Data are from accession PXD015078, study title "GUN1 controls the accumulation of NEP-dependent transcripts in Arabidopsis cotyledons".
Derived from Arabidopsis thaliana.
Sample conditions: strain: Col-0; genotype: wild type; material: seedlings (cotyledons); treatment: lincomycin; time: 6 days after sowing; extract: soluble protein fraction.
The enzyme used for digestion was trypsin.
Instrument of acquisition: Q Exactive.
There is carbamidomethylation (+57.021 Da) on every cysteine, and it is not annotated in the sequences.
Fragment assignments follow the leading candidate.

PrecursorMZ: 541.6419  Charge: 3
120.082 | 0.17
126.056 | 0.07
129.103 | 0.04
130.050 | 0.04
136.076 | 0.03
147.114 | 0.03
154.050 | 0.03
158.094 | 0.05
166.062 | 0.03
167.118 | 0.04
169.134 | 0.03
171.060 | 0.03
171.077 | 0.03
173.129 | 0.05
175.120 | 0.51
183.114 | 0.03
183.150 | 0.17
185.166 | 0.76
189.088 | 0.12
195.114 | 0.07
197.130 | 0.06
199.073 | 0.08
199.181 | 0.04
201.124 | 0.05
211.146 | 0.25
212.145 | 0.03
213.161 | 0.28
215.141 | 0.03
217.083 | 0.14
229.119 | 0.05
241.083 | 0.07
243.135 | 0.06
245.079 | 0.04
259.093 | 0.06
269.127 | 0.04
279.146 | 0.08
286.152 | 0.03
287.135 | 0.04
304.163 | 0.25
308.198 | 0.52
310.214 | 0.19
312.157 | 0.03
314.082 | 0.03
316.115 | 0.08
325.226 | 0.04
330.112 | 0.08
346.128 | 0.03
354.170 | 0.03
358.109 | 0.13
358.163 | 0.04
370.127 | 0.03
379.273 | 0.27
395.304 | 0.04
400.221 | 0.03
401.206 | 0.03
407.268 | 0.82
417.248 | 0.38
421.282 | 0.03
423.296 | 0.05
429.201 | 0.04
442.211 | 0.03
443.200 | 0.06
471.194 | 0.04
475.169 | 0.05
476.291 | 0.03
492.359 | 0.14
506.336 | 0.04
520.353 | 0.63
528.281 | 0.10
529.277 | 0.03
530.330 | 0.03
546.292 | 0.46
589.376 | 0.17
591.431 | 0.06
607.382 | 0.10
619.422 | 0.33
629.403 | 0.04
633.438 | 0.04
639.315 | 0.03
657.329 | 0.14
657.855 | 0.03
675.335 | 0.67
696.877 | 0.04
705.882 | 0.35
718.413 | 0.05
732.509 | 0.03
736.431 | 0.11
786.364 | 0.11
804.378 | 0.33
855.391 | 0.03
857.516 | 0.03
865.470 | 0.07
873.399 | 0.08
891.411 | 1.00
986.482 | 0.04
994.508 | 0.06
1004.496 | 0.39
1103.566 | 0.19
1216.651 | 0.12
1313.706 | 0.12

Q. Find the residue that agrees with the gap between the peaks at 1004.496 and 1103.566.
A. The gap amounts to 99.070; the matching residue is valine (V) at residue mass 99.068.

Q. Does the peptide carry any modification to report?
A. Nope.

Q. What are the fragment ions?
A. 175.120 (y(1)); 304.163 (y(2)); 417.248 (y(3)); 546.292 (y(4)); 675.335 (y(5)); 804.378 (y(6)); 891.411 (y(7)); 1004.496 (y(8)); 1103.566 (y(9)); 1216.651 (y(10)); 1313.706 (y(11)); 705.882 (y(12)++); 213.161 (b(2)); 310.214 (b(3)); 407.268 (b(4)); 520.353 (b(5)); 619.422 (b(6)); 732.509 (b(7)); 158.094 (y(1)-NH3); 286.152 (y(2)-H2O); 287.135 (y(2)-NH3); 400.221 (y(3)-NH3); 528.281 (y(4)-H2O); 657.329 (y(5)-H2O); 786.364 (y(6)-H2O); 873.399 (y(7)-H2O); 986.482 (y(8)-H2O); 696.877 (y(12)-H2O++); 185.166 (a(2)); 379.273 (a(4)); 492.359 (a(5)); 591.431 (a(6)); 167.118 (int PP-CO); 169.134 (int VP-CO); 173.129 (int IS-CO); 183.114 (int IS-H2O); 183.150 (int PL-CO); 189.088 (int SE-CO); 195.114 (int PP); 197.130 (int VP); 199.073 (int SE-H2O); 201.124 (int IS); 211.146 (int PL); 215.141 (int EI-CO); 217.083 (int SE); 241.083 (int EE-H2O); 243.135 (int EI); 259.093 (int EE); 308.198 (int PPL); 346.128 (int SEE); 423.296 (int PLVI); 475.169 (int SEEE); 607.382 (int PPLVIS)

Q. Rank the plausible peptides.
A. IVPPLVISEEEIER (99%)